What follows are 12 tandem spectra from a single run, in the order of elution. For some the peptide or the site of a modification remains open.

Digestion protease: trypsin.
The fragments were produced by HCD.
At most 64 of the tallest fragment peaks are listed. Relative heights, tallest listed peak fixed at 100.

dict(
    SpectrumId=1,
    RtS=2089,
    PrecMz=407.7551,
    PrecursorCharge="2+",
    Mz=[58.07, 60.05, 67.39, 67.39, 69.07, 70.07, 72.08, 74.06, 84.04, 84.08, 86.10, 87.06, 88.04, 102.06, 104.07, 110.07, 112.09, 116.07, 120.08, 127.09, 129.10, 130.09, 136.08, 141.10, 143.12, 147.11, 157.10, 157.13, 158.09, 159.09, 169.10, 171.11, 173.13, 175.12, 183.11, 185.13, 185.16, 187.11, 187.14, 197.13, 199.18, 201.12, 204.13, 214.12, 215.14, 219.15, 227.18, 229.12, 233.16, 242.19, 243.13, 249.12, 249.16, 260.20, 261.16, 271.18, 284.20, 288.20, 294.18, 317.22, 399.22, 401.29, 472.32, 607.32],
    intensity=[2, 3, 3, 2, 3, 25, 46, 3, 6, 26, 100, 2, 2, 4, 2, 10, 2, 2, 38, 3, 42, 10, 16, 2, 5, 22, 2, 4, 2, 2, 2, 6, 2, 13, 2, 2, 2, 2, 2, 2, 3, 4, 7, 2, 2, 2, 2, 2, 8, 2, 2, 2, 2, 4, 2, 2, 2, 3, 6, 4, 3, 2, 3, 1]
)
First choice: no confident match

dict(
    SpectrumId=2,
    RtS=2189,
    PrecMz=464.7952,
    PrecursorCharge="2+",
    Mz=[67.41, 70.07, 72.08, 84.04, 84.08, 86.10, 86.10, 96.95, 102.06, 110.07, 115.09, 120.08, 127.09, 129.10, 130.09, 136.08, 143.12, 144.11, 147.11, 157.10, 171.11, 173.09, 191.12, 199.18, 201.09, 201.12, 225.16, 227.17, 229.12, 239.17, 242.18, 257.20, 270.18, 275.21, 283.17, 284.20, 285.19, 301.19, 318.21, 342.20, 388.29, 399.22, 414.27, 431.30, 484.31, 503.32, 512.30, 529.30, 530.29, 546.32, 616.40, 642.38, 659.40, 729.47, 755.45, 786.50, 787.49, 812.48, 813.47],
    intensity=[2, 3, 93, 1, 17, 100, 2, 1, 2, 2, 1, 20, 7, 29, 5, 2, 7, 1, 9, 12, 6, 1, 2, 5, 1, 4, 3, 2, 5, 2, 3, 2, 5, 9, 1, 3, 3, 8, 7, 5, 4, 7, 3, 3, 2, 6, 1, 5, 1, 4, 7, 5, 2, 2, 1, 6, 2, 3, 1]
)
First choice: VGLLDIK[+43.0058]K - 0.90
Calculated mass: 927.5753 Da
Mass error: +0.6 ppm
Intensity explained: 79%
Order taken from the database: V1-G2
Peak labels: y1+ at 147.11, y2+ at 318.21, y3+ at 431.30, y4+ at 546.32, y5+ at 659.40, b2+ at 157.10, b3+ at 270.18, y1-NH3+ at 130.09, y2-NH3+ at 301.19, y3-NH3+ at 414.27, y4-NH3+ at 529.30, y5-NH3+ at 642.38, y7-NH3+ at 812.48, a2+ at 129.10, a3+ at 242.18, internal GL-CO at 143.12, internal GL at 171.11, internal LL-CO at 199.18, internal LD-CO at 201.12, internal LL at 227.17, internal LD at 229.12, internal IK[+43.0058]-CO at 257.20, internal GLL at 284.20, internal IK[+43.0058] at 285.19, internal LLD at 342.20, internal GLLD at 399.22, imm. V at 72.08, imm. K-NH3 at 84.08, imm. L/I at 86.10

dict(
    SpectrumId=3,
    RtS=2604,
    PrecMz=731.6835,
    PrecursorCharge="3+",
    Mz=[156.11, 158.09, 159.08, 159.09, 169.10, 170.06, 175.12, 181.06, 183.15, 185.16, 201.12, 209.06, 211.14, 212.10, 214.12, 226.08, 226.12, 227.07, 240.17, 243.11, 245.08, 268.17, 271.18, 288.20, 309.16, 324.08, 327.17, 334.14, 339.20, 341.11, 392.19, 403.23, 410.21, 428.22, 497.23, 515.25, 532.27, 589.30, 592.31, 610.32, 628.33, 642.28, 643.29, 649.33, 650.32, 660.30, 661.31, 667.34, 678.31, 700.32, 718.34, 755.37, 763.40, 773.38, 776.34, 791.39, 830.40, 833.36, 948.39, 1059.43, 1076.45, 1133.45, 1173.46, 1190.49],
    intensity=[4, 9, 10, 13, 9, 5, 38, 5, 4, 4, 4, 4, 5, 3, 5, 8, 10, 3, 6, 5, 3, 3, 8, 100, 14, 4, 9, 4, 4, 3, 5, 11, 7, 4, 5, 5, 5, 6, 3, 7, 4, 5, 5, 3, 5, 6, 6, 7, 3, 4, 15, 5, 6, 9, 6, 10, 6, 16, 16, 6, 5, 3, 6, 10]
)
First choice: IPAGTTSYLVNQDDE[+57.0215]EDLR - 0.25; else IPAGTTSYLVNQDDEE[+57.0215]DLR - 0.20; else LPAGTTSYLVNQDDEE[+57.0215]DLR - 0.20
Peak labels (best match): y1+ at 175.12, y2+ at 288.20, y3+ at 403.23, y4+ at 532.27, y5+ at 718.34, y6+ at 833.36, y7+ at 948.39, y8+ at 1076.45, y9+ at 1190.49, b2+ at 211.14, b4+ at 339.20, b7+ at 628.33, b8+ at 791.39, y1-NH3+ at 158.09, y2-NH3+ at 271.18, y4-NH3+ at 515.25, y5-H2O+ at 700.32, y8-NH3+ at 1059.43, y9-NH3+ at 1173.46, b7-H2O+ at 610.32, b8-H2O+ at 773.38, a2+ at 183.15, a8+ at 763.40, internal GT at 159.08, internal PA at 169.10, internal VN at 214.12, internal PAG at 226.12, internal ED-H2O at 227.07, internal NQ at 243.11, internal ED at 245.08, internal PAGT at 327.17, internal PAGTT at 428.22

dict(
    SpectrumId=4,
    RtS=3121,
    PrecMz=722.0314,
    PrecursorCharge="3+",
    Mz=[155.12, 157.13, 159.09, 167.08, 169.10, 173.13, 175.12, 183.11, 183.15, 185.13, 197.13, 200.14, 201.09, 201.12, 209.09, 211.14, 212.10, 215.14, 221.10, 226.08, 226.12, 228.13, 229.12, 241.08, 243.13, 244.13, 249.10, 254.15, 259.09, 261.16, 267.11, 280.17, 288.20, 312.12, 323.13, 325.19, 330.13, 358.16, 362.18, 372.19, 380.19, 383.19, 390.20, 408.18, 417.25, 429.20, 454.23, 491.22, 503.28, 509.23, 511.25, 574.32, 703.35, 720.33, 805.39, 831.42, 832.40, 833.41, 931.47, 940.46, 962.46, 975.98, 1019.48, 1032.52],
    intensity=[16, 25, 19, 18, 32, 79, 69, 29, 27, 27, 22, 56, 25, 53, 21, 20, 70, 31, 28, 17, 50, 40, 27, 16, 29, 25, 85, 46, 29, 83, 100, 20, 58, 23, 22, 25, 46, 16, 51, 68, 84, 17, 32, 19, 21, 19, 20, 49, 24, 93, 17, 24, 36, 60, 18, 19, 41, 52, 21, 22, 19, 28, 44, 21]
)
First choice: EHLEPNLEGLTVEEAIQ[+0.9840]NK - 0.95
Calculated mass: 2163.0695 Da
Mass error: +1.3 ppm
Intensity explained: 70%
Order taken from the database: E1-H2, P5-N6, N18-K19
Peak labels: y2+ at 261.16, y3+ at 390.20, y4+ at 503.28, y5+ at 574.32, y7+ at 832.40, y8+ at 931.47, y9+ at 1032.52, b2+ at 267.11, b3+ at 380.19, b4+ at 509.23, b6+ at 720.33, b7+ at 833.41, b8+ at 962.46, b9+ at 1019.48, y2-NH3+ at 244.13, y3-H2O+ at 372.19, b2-H2O+ at 249.10, b3-H2O+ at 362.18, internal AI-CO at 157.13, internal TV-CO at 173.13, internal TV-H2O at 183.11, internal AI at 185.13, internal LT-H2O at 197.13, internal NL-CO at 200.14, internal EA at 201.09, internal TV at 201.12, internal PN at 212.10, internal LT at 215.14, internal NL at 228.13, internal VE at 229.12, internal EE-H2O at 241.08, internal LE at 243.13, internal EE at 259.09, internal EEA-H2O at 312.12, internal PNL at 325.19, internal EEA at 330.13, internal VEE at 358.16, internal VEEA at 429.20, internal LEPN at 454.23, internal PNLEG at 511.25

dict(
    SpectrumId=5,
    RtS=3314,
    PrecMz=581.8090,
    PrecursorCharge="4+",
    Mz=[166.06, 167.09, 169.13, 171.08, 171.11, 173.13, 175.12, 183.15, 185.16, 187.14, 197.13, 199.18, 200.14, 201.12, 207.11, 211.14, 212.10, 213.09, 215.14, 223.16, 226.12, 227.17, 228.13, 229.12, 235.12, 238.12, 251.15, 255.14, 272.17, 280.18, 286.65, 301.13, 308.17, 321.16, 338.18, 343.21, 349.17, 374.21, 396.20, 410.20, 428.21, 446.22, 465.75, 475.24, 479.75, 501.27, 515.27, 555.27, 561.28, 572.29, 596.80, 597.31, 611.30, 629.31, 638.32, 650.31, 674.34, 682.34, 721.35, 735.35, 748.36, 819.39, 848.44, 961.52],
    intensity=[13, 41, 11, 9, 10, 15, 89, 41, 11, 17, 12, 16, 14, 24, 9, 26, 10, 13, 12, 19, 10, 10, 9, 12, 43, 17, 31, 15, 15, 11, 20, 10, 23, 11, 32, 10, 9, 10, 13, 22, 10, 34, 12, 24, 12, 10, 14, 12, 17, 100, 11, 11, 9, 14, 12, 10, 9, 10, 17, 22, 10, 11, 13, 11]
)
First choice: unidentified

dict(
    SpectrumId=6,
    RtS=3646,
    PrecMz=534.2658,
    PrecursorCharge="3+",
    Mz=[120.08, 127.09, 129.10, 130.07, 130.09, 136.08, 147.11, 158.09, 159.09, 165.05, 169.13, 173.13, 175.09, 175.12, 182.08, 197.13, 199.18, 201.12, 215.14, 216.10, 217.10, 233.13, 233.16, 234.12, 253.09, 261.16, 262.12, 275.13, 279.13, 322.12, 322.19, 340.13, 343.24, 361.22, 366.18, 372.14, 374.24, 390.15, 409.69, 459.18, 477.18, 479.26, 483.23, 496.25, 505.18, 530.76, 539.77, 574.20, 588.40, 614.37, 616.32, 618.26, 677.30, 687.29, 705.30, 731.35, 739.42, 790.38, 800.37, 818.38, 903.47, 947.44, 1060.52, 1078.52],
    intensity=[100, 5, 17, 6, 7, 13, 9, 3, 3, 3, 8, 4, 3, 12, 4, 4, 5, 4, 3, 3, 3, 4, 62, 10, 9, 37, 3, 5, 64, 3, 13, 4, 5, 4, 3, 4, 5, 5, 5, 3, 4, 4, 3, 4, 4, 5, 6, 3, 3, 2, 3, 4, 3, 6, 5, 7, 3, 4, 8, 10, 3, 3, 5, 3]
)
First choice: LFLLDHHDSIMPY - 0.95; else LFILDHHDSLMPY - 0.05
Leucine and isoleucine cannot be told apart here.
Calculated mass: 1599.7755 Da
Mass error: +0.0 ppm
Intensity explained: 63%
Order taken from the database: L1-F2, L4-H6, H7-D8, I10-M11
Peak labels (best match): y1+ at 182.08, y2+ at 279.13, b2+ at 261.16, b3+ at 374.24, b6+ at 739.42, b8++ at 496.25, b9+ at 1078.52, b9++ at 539.77, b9-H2O+ at 1060.52, b9-H2O++ at 530.76, a2+ at 233.16, internal SI-CO at 173.13, internal SI at 201.12, internal DH at 253.09, internal HH at 275.13, internal HDS-H2O at 322.12, internal HDS at 340.13, internal LDH at 366.18, internal DHH at 390.15, internal HHDS at 477.18, internal LLDH at 479.26, internal DHHD at 505.18, imm. F at 120.08, imm. Y at 136.08

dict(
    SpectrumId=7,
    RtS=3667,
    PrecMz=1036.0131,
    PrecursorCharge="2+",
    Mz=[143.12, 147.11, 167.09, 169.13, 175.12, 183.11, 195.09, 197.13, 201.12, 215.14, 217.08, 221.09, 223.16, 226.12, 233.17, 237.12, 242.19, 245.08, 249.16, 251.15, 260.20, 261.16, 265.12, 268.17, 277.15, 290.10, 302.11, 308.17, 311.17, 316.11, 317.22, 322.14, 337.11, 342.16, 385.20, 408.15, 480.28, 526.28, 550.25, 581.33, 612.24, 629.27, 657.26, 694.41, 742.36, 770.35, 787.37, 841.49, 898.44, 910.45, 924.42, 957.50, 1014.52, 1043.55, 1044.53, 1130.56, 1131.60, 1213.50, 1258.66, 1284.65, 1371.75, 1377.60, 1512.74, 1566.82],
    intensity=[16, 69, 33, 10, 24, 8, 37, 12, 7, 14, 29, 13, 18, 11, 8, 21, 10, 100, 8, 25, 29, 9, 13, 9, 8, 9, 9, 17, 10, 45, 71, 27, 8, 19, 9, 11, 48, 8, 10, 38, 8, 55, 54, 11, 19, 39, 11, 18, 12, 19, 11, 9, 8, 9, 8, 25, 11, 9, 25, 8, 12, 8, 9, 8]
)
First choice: DEAFGHLK[+43.0058]SSDFLTYGLK - 0.90
Calculated mass: 2070.0058 Da
Mass error: +2.8 ppm
Intensity explained: 77%
Order taken from the database: D1-E2, F4-H6, S10-D11
Peak labels: y1+ at 147.11, y2+ at 260.20, y3+ at 317.22, y4+ at 480.28, y5+ at 581.33, y6+ at 694.41, y7+ at 841.49, y9+ at 1043.55, y10+ at 1130.56, b2+ at 245.08, b3+ at 316.11, b6+ at 657.26, b7+ at 770.35, b12+ at 1377.60, y2-H2O+ at 242.19, y11-NH3+ at 1284.65, b8-NH3+ at 924.42, b11-NH3+ at 1213.50, b14-H2O++ at 787.37, a2+ at 217.08, a6+ at 629.27, a7+ at 742.36, internal GH-CO at 167.09, internal GH at 195.09, internal LT-H2O at 197.13, internal LT at 215.14, internal YG at 221.09, internal HL-CO at 223.16, internal FL-CO at 233.17, internal TY-CO at 237.12, internal HL at 251.15, internal FL at 261.16, internal TY at 265.12, internal SSD at 290.10, internal GHL at 308.17, internal TYG at 322.14, internal FGH at 342.16

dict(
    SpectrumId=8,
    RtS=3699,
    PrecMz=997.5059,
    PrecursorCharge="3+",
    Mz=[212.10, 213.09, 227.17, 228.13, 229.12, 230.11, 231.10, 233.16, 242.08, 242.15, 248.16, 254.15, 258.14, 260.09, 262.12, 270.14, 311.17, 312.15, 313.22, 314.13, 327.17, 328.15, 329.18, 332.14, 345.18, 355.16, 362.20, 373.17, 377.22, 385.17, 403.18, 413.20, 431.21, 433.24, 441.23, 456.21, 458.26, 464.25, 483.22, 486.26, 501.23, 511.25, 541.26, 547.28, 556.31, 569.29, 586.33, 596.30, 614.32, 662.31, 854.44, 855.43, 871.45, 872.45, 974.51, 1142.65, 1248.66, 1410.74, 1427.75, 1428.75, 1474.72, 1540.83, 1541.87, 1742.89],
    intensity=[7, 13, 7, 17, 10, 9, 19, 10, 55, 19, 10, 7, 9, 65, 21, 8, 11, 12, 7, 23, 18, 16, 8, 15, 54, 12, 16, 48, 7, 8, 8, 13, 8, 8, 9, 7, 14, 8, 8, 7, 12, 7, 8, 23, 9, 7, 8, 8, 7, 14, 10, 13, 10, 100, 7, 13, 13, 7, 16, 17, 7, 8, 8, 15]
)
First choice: no peptide assigned

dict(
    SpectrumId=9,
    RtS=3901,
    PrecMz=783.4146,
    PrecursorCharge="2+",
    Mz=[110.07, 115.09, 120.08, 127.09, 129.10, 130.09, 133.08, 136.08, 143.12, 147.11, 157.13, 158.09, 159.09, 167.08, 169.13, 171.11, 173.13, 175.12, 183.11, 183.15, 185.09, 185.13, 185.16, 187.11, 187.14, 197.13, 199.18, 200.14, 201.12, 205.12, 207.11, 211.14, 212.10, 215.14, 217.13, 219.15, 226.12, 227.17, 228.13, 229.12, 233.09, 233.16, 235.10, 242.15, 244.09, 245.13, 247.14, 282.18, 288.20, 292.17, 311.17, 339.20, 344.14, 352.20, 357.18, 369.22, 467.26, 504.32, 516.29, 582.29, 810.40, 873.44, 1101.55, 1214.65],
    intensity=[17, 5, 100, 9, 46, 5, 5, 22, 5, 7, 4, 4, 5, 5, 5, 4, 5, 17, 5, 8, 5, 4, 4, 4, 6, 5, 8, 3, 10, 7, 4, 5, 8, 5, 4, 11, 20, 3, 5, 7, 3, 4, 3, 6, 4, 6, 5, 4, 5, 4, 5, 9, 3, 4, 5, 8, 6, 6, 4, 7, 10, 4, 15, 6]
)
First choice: KYPQLQDLDIFVS - 0.35; else KYPQLQDLDLFVS - 0.35
Leucine and isoleucine cannot be told apart here.
Peak labels (best match): y2+ at 205.12, b2+ at 292.17, b7+ at 873.44, b9+ at 1101.55, b10+ at 1214.65, y2-H2O+ at 187.11, internal PQL at 339.20, internal DLD at 344.14, internal LQD at 357.18, internal PQLQ at 467.26, internal PQLQD at 582.29, imm. F at 120.08, imm. Y at 136.08

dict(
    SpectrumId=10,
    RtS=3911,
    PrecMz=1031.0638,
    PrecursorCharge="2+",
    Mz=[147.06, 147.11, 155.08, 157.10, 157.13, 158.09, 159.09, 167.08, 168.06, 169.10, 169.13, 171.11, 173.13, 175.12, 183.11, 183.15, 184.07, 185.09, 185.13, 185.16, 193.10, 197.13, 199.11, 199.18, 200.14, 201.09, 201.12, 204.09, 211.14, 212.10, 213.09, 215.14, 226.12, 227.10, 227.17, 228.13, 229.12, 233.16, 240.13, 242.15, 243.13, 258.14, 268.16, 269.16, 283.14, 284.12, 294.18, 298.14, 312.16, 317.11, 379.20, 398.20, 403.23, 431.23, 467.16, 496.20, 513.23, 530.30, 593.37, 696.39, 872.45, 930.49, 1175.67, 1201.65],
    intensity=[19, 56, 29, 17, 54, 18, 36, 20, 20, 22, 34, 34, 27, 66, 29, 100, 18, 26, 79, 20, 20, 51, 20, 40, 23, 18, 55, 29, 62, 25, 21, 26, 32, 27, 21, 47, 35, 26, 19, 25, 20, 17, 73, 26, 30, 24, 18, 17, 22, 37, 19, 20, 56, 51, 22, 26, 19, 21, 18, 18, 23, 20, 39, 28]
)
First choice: no peptide assigned

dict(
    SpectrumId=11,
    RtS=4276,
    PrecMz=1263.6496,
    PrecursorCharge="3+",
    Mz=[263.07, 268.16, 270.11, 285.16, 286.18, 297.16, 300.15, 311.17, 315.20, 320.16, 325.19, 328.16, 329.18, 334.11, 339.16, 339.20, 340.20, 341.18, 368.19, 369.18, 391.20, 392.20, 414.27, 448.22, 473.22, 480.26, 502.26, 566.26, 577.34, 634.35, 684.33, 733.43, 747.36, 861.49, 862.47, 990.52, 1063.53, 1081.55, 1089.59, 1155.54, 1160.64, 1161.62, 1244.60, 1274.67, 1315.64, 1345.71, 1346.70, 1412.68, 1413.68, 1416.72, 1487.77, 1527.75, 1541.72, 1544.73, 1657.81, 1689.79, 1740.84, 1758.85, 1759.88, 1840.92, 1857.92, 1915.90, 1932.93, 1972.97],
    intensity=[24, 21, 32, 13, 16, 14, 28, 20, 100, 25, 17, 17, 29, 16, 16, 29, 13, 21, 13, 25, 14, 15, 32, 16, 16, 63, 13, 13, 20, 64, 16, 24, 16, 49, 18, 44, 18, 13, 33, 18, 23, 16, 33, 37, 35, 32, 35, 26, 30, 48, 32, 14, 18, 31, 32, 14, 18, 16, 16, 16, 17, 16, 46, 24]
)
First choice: unassigned

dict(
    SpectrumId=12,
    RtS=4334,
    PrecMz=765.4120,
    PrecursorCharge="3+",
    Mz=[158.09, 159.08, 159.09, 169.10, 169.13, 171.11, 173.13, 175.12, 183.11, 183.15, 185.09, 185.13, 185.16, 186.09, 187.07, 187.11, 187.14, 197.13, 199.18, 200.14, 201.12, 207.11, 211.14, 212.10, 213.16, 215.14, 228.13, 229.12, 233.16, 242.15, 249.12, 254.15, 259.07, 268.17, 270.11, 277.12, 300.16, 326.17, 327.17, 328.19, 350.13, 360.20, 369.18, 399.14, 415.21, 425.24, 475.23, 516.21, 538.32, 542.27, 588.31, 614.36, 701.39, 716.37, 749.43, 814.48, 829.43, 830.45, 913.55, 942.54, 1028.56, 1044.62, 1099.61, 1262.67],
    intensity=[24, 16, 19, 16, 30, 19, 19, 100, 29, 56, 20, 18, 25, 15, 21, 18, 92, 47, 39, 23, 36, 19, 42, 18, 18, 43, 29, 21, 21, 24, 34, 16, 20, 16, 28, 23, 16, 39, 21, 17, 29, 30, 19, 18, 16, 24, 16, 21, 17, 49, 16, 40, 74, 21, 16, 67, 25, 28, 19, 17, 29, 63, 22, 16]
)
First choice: EM[+15.9949]ASVLLSALYADVISPTQIR via the M+1 peak - 0.90
Calculated mass: 2292.2035 Da
Intensity explained: 24%
Order taken from the database: E1-L10, A12-D13, P17-I20
Peak labels: y1+ at 175.12, y5+ at 614.36, y6+ at 701.39, y7+ at 814.48, y8+ at 913.55, y10+ at 1099.61, y11+ at 1262.67, y1-NH3+ at 158.09, b2-H2O+ at 259.07, b5-H2O+ at 516.21, internal DVI at 328.19, internal YAD at 350.13